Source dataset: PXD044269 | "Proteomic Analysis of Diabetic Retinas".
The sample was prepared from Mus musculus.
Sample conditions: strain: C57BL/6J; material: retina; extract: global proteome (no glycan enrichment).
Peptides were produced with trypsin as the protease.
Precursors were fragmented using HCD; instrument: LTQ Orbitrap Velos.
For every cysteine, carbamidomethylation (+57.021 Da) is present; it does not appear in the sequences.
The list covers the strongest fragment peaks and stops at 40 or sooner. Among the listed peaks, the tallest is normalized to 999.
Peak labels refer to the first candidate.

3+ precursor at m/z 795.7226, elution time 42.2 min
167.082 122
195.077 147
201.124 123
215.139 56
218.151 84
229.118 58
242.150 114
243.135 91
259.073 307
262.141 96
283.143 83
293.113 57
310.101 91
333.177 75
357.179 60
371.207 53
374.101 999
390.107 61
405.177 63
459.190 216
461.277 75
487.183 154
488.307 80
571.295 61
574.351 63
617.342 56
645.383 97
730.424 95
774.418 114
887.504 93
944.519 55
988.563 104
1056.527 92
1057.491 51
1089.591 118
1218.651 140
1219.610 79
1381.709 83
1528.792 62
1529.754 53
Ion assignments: {"195.077": "b(2)-CH4SO", "201.124": "y(2)-NH3", "215.139": "int(TL)", "218.151": "y(2)", "229.118": "int(DL)", "242.150": "int(LQ)", "243.135": "int(LE)", "259.073": "b(2)", "293.113": "int(YE)", "310.101": "b(3)-CH4SO", "333.177": "y(3)", "374.101": "b(3)", "405.177": "int(QEF)", "459.190": "a(4)", "461.277": "y(4)", "487.183": "b(4)", "574.351": "y(5)", "645.383": "y(6)", "887.504": "y(8)", "988.563": "y(9)", "1218.651": "y(11)", "1381.709": "y(12)", "1528.792": "y(13)"}
First choice: (pyro)-QM(ox)DLLQEFYETTLEALKDAK, 99%
Mods: cyclisation to pyroglutamate on the N-terminus and oxidation on M2
Calculated monoisotopic mass: 2384.1457 Da
Intensity explained: 72%
Order not fixed by the main ion series: Q1-M2, L5-E7, E10-T11, L13-E14, A19-K20